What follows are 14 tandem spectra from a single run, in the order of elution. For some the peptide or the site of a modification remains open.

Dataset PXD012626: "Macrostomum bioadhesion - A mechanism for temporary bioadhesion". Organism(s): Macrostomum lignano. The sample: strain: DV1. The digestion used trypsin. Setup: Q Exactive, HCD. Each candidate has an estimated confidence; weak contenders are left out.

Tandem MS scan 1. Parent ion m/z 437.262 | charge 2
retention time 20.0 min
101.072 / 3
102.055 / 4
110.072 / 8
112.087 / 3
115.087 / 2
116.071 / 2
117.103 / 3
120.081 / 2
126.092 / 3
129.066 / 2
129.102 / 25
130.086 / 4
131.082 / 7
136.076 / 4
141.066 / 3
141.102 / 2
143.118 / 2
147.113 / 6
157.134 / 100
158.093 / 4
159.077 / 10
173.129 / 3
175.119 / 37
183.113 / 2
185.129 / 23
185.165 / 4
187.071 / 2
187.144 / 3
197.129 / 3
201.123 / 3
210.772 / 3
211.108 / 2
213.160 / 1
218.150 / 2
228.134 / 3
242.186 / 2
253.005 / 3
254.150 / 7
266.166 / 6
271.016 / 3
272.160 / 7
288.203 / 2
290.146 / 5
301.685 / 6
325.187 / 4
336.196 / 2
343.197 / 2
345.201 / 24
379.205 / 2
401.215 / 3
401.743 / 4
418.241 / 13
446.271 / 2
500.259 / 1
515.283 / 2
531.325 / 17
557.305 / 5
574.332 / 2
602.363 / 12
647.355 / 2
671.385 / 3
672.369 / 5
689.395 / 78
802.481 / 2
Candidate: AISALKDR
Posterior probability: 0.95
Ions assigned: 112.09: imm. R-NH3, 131.08: int SA-CO, 141.07: int SA-H2O, 157.13: a2, 158.09: y1-NH3, 159.08: int SA, 173.13: int IS-CO, 175.12: y1, 183.11: int IS-H2O, 185.13: b2, 201.12: int IS, 242.19: int LK, 254.15: b3-H2O, 266.17: y4++, 272.16: b3, 290.15: y2, 301.69: y5++, 325.19: b4-H2O, 336.20: y6-H2O++, 343.20: b4, 345.20: y6++, 401.22: y3-NH3, 401.74: y7++, 418.24: y3, 531.33: y4, 602.36: y5, 671.39: y6-H2O, 672.37: y6-NH3, 689.40: y6, 802.48: y7

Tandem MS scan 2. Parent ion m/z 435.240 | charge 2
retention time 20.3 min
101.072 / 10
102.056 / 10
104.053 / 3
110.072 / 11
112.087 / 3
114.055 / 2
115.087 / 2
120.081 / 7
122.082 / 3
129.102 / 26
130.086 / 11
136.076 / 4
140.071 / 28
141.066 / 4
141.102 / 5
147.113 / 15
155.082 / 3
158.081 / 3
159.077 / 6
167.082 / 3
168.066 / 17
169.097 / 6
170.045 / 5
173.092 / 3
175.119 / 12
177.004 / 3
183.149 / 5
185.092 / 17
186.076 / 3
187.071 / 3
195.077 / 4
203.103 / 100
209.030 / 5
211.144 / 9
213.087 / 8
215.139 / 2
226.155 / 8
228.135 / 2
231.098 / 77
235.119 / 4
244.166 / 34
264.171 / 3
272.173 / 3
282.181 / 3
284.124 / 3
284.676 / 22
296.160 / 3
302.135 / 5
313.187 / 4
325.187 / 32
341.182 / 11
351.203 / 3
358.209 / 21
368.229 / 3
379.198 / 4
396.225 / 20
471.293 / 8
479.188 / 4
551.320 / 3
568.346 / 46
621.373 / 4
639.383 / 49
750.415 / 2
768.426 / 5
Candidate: unassigned

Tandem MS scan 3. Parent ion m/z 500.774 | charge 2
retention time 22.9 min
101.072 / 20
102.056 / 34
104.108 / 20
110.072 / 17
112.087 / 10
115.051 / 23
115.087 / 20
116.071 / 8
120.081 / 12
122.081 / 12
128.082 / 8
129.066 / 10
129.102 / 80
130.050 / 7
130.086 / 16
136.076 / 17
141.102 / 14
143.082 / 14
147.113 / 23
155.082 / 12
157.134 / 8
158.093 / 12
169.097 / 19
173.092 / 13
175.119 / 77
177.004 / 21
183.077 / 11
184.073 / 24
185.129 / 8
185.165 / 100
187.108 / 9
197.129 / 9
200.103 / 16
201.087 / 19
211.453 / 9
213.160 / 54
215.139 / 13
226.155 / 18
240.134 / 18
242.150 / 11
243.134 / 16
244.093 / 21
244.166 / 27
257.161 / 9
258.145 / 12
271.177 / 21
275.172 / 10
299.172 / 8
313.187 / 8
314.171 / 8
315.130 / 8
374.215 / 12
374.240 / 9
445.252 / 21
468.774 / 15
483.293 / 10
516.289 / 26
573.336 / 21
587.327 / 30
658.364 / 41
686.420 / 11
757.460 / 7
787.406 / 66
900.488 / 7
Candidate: GGEALAQVQK
Posterior probability: 0.90
Ions assigned: 101.07: imm. Q, 102.06: imm. E, 115.05: b2, 129.10: y1-H2O, 130.09: y1-NH3, 147.11: y1, 244.09: b3, 257.16: y2-H2O, 258.15: y2-NH3, 275.17: y2, 315.13: b4, 374.24: y3, 573.34: y5, 686.42: y6, 757.46: y7

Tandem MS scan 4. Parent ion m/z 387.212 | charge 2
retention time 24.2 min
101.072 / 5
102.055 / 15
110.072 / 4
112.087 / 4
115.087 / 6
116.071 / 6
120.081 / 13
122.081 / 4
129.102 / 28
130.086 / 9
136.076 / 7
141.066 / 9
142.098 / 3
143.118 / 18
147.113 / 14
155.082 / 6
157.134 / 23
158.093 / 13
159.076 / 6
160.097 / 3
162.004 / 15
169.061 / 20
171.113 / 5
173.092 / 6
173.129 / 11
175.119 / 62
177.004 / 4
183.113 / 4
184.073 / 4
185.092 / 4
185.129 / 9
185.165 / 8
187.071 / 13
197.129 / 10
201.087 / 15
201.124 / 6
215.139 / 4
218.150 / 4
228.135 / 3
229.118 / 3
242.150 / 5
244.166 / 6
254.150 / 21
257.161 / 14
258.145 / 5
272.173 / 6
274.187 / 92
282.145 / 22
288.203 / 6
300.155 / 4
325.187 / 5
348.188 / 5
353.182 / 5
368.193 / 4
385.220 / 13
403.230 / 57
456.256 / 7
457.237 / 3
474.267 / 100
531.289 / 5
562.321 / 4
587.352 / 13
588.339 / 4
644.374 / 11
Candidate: EGLAEVR
Posterior probability: 0.98
Ions assigned: 102.06: a1, 112.09: imm. R-NH3, 143.12: int GL-CO, 157.13: int LA-CO, 158.09: y1-NH3, 159.08: a2, 169.06: b2-H2O, 171.11: int GL, 173.09: int AE-CO, 175.12: y1, 185.13: int LA, 187.07: b2, 201.09: int AE, 201.12: int EV-CO, 229.12: int EV, 242.15: int GLA, 257.16: y2-NH3, 274.19: y2, 282.15: b3-H2O, 300.16: b3, 353.18: b4-H2O, 385.22: y3-H2O, 403.23: y3, 456.26: y4-H2O, 457.24: y4-NH3, 474.27: y4, 587.35: y5, 644.37: y6

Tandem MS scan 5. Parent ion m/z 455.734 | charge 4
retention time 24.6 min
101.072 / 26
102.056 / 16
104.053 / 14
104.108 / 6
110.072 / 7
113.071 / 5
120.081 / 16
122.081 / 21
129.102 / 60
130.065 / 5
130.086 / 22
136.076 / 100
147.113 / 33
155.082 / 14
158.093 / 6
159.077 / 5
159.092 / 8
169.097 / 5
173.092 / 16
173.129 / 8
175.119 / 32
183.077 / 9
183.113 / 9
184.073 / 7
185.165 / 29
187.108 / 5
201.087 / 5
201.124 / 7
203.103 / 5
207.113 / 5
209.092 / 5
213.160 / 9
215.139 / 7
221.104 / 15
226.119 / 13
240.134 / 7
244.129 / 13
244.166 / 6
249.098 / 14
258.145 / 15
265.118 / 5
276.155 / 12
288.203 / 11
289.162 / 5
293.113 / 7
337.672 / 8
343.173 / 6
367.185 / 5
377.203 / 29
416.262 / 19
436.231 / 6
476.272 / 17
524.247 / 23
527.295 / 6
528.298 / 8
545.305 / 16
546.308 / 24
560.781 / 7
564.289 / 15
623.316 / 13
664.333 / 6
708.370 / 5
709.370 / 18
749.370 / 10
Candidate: IVDKIDKDNDGMVTEK
Posterior probability: 0.90
Ions assigned: 102.06: imm. E, 104.05: imm. M, 129.10: y1-H2O, 130.09: y1-NH3, 147.11: y1, 185.17: a2, 213.16: b2, 258.15: y2-H2O, 276.16: y2, 377.20: y3, 476.27: y4, 664.33: y6

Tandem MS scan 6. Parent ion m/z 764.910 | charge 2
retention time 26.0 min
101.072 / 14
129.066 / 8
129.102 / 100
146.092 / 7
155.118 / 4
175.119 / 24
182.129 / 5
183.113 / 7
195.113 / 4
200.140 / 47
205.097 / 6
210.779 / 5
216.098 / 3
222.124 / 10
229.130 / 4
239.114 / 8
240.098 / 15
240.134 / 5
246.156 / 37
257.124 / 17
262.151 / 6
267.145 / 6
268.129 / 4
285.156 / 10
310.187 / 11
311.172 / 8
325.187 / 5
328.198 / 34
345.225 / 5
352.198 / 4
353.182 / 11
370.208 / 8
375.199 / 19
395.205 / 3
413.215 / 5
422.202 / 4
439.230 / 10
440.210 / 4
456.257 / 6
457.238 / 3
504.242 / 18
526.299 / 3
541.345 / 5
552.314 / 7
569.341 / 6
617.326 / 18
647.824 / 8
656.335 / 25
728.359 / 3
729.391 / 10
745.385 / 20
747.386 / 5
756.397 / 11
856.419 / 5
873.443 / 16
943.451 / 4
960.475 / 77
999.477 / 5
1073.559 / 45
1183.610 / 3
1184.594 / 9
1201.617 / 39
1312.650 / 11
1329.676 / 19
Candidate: AKQQLSQQLEEAR
Posterior probability: 0.99
Ions assigned: 101.07: imm. Q, 175.12: y1, 182.13: b2-H2O, 183.11: b2-NH3, 200.14: b2, 216.10: int SQ, 229.13: y2-NH3, 246.16: y2, 257.12: int QQ, 310.19: b3-H2O, 311.17: b3-NH3, 328.20: b3, 370.21: int QQL, 375.20: y3, 439.23: b4-NH3, 456.26: b4, 457.24: int QQLS, 504.24: y4, 541.35: a5, 552.31: b5-NH3, 569.34: b5, 617.33: y5, 656.34: y11-H2O++, 728.36: y6-NH3, 729.39: y12++, 745.39: y6, 756.40: precursor-NH3++, 856.42: y7-NH3, 873.44: y7, 943.45: y8-NH3, 960.48: y8, 1073.56: y9, 1183.61: y10-H2O, 1184.59: y10-NH3, 1201.62: y10, 1312.65: y11-NH3, 1329.68: y11

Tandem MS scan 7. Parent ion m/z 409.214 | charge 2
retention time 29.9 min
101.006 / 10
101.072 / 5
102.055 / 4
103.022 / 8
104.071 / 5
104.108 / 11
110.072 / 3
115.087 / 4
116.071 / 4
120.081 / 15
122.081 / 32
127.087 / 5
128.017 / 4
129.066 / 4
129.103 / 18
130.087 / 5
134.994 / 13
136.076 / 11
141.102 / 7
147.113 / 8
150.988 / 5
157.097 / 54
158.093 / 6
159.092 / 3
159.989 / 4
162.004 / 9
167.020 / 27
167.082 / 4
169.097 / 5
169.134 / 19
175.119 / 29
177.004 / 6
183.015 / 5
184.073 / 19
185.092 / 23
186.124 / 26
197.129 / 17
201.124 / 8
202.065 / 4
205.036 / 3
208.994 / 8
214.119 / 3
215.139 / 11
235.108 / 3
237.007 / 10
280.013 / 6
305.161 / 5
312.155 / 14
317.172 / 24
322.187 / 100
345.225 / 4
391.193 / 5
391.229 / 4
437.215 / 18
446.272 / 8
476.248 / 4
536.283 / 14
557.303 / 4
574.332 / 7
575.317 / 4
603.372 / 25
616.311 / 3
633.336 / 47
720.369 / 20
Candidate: no confident match

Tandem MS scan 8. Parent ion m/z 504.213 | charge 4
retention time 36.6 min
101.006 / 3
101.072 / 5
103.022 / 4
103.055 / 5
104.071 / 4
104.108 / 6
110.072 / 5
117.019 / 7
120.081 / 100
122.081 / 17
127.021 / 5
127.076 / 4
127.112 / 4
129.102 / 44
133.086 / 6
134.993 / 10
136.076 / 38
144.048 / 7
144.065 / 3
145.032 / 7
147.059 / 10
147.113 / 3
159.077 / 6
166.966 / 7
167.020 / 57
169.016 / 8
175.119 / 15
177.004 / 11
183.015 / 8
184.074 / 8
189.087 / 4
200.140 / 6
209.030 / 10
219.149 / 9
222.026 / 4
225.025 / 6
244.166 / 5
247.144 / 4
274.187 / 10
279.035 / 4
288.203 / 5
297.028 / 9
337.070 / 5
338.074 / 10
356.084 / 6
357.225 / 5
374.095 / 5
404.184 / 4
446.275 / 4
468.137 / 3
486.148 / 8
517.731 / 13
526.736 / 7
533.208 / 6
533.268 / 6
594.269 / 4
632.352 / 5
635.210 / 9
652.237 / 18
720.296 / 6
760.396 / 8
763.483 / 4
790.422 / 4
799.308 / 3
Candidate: unknown

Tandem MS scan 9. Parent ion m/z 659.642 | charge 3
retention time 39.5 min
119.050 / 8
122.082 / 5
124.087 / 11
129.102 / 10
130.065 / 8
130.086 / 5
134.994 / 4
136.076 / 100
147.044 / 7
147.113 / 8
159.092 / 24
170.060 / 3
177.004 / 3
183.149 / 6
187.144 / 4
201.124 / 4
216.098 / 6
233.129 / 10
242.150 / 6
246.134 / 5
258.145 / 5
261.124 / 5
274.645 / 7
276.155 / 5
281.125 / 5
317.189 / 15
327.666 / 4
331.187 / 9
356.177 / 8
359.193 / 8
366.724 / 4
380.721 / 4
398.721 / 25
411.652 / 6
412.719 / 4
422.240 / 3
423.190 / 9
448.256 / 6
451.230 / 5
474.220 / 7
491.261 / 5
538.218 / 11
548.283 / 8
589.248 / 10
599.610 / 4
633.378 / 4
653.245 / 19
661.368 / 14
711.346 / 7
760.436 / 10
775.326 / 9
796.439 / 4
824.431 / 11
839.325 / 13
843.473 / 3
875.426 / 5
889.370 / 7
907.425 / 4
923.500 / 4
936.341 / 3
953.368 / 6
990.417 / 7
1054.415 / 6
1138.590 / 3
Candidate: unassigned

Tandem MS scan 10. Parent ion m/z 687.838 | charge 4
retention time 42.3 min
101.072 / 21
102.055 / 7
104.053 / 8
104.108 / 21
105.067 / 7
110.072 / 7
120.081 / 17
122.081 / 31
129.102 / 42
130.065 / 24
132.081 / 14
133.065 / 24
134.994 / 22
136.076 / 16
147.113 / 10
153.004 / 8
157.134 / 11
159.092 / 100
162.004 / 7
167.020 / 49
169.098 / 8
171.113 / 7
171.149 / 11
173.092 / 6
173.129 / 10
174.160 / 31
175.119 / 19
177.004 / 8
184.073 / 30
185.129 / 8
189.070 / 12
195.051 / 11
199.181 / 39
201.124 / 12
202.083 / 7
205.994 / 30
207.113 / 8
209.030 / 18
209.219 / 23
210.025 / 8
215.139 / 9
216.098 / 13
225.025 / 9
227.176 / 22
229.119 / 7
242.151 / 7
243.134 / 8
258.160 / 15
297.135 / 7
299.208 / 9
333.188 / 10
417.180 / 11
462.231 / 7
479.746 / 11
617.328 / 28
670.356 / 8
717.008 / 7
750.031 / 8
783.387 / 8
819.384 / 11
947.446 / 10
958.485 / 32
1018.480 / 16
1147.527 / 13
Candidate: unknown

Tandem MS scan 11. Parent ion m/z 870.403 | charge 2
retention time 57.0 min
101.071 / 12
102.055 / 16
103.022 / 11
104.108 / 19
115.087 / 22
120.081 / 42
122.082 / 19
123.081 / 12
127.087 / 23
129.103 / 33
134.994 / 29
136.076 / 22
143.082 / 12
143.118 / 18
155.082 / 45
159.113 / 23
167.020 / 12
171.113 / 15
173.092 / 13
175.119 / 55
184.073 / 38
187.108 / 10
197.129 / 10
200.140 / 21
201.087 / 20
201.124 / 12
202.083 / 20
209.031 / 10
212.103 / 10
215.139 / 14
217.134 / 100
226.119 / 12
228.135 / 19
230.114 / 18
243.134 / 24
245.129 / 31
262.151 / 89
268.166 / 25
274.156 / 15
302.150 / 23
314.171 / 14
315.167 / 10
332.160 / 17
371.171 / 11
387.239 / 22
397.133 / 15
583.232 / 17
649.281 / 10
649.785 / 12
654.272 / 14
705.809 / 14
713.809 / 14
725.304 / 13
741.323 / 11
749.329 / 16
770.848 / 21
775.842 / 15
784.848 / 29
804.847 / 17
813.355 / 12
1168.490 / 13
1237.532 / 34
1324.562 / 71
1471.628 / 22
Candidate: not identified

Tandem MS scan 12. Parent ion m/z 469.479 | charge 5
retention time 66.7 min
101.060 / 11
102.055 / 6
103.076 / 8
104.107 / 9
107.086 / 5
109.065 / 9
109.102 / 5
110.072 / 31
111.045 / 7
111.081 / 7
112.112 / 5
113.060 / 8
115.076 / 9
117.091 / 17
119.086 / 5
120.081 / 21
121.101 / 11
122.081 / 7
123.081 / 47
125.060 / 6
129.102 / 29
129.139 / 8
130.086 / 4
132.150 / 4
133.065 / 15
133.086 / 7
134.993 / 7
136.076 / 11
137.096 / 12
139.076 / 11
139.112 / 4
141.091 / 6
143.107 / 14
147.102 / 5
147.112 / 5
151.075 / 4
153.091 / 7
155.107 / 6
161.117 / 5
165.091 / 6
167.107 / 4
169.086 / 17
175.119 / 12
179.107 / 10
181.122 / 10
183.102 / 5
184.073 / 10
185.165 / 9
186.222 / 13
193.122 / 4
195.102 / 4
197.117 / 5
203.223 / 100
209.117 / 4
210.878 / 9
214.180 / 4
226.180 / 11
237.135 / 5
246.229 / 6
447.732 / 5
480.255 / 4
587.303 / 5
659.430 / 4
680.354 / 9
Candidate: VIVHPLVLLSVVDHYNRLEK
Posterior probability: 0.50
Ions assigned: 102.06: imm. E, 110.07: imm. H, 129.10: y1-H2O, 130.09: y1-NH3, 136.08: imm. Y, 147.11: y1, 185.17: a2, 480.26: y7++, 587.30: y9++, 659.43: b6, 680.35: y11++

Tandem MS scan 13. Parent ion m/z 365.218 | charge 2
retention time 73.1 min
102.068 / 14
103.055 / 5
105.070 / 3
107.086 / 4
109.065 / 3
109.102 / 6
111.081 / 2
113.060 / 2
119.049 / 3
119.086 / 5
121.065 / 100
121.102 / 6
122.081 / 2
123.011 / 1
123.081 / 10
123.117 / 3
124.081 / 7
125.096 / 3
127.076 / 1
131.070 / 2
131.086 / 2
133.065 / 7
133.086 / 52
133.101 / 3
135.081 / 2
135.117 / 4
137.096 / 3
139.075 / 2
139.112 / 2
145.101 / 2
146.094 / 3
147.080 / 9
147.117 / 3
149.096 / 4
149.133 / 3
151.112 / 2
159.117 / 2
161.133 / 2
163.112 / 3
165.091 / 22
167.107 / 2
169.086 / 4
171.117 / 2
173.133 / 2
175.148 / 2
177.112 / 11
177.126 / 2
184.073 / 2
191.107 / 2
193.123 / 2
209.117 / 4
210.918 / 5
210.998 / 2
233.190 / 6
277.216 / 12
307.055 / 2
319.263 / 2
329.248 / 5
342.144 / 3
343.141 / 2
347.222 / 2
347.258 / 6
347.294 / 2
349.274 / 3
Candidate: unidentified

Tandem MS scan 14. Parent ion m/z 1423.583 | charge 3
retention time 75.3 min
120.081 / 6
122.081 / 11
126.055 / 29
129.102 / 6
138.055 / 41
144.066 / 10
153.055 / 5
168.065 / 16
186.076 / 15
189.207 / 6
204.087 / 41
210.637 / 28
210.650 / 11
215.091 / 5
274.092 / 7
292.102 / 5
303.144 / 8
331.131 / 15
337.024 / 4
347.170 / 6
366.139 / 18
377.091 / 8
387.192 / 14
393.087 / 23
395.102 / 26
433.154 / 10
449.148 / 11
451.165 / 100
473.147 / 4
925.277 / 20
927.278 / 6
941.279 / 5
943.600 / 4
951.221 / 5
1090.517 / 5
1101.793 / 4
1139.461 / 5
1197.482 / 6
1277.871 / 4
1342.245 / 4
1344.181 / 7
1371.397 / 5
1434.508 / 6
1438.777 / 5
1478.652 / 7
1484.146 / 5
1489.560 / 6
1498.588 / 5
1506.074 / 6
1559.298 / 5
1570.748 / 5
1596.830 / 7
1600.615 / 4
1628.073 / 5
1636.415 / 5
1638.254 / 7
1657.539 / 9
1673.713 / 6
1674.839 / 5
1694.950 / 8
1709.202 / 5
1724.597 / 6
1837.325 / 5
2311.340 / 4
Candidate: not identified